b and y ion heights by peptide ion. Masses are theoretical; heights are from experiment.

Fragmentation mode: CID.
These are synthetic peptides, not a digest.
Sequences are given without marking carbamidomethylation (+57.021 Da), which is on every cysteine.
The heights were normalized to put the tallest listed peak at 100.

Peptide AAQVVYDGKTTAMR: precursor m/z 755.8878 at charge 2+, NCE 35
1042.499(100) <y9>
1141.567(55) <y10>
764.408(40) <y7>
879.435(40) <y8>
579.292(21) <y5>
620.821(20) <y11^2>
370.208(19) <b4>
1240.635(15) <y11>
571.287(14) <y10^2>
684.851(14) <y12^2>
271.140(12) <b3>
469.277(12) <b5>
747.367(12) <b7>
720.369(11) <y13^2>
478.244(7) <y4>
632.340(6) <b6>
707.387(6) <y6>
521.753(5) <y9^2>
377.197(3) <y3>
1033.531(3) <b10>
932.484(2) <b9>
1336.657(2) <b13>
306.159(1) <y2>
668.832(1) <b13^2>
804.389(1) <b8>
1134.579(1) <b11>
1205.616(1) <b12>

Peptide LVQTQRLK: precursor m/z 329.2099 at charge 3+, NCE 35
387.235(100) <y6^2>
436.769(41) <y7^2>
213.160(14) <b2>
323.206(4) <y5^2>

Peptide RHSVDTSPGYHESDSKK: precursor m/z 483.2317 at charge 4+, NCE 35
574.273(100) <y10^2>
725.826(68) <y13^2>
383.184(48) <y10^3>
668.312(28) <y12^2>
298.151(24) <b5^2>
617.789(21) <y11^2>
392.191(19) <b7^2>
595.295(16) <b5>
727.326(15) <b13^2>
348.675(13) <b6^2>
294.167(11) <b2>
362.240(11) <y3>
240.638(10) <b4^2>
381.199(9) <b3>
523.562(9) <b14^3>
783.374(7) <b7>
828.356(7) <b15^2>
231.785(6) <y6^3>
517.242(6) <y14^3>
525.746(6) <y9^2>
784.840(6) <b14^2>
456.209(5) <b12^3>
564.299(5) <y5>
693.341(5) <y6>
818.876(5) <y15^2>
191.103(4) <b3^2>
412.195(4) <y11^3>
413.195(4) <b11^3>
696.342(4) <b6>
775.360(4) <y14^2>
147.113(3) <y1>
415.704(3) <y7^2>
619.289(3) <b11^2>
469.228(2) <b9^2>
546.253(2) <y15^3>
550.760(2) <b10^2>
830.400(2) <y7>
188.771(1) <y5^3>
347.174(1) <y6^2>
497.235(1) <y8^2>

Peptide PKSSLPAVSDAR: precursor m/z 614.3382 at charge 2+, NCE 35
715.373(100) <y7>
1002.521(61) <y10>
982.520(56) <b10>
513.303(53) <b5>
246.156(34) <y2>
565.812(18) <y11^2>
226.155(15) <b2>
915.489(14) <y9>
448.215(7) <y4>
828.457(7) <y8>
780.461(6) <b8>
313.187(4) <b3>
547.283(3) <y5>
358.190(2) <y7^2>
400.219(2) <b4>
681.393(2) <b7>
1130.616(2) <y11>
414.732(1) <y8^2>
1053.557(1) <b11>

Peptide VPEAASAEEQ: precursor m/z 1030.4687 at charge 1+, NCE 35
884.400(100) <b9>
755.357(50) <b8>
626.314(19) <b7>
931.400(14) <y9>
468.245(12) <b5>
705.305(10) <y7>
634.268(7) <y6>
563.231(6) <y5>
555.277(5) <b6>
834.348(4) <y8>
397.208(1) <b4>
476.199(1) <y4>

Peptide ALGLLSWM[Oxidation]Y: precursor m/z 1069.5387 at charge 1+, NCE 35
888.465(100) <b8>
885.417(49) <y7>
602.228(36) <y4>
741.429(32) <b7>
515.196(30) <y3>
715.312(28) <y5>
329.117(14) <y2>
828.396(10) <y6>
468.318(7) <b5>
555.350(7) <b6>
998.502(3) <y8>
355.234(2) <b4>

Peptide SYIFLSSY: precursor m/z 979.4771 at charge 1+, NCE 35
624.339(100) <b5>
711.371(73) <b6>
798.403(62) <b7>
616.298(39) <y5>
511.255(32) <b4>
729.382(18) <y6>
364.187(14) <b3>
469.229(9) <y4>
356.145(3) <y3>

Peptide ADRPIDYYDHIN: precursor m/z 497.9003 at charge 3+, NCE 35
416.203(100) <b7^2>
661.294(73) <y5>
412.682(57) <y6^2>
680.320(57) <b11^2>
668.336(42) <b6>
470.196(32) <y7^2>
334.672(30) <b6^2>
331.151(25) <y5^2>
831.400(22) <b7>
553.309(18) <b5>
440.225(17) <b4>
824.357(17) <y6>
653.315(13) <y10^2>
383.204(10) <y3>
343.172(8) <b3>
623.778(8) <b10^2>
555.249(7) <b9^2>
710.828(7) <y11^2>
575.264(5) <y9^2>
187.071(3) <b2>
246.145(3) <y2>
277.158(3) <b5^2>
939.384(3) <y7>
498.231(2) <y4>

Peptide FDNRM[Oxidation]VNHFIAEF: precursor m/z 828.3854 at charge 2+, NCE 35
745.846(100) <b12^2>
645.806(61) <b10^2>
681.325(51) <b11^2>
589.264(46) <b9^2>
697.338(46) <y11^2>
1030.452(14) <b8>
515.730(12) <b8^2>
1177.521(10) <b9>
763.377(7) <y6>
779.350(7) <b6>
893.393(7) <b7>
626.318(4) <y5>
640.316(4) <y10^2>
754.851(4) <y12^2>
877.420(4) <y7>
366.166(2) <y3>
479.250(2) <y4>
533.247(2) <b4>
680.282(2) <b5>
1290.605(2) <b10>
1123.524(1) <y9>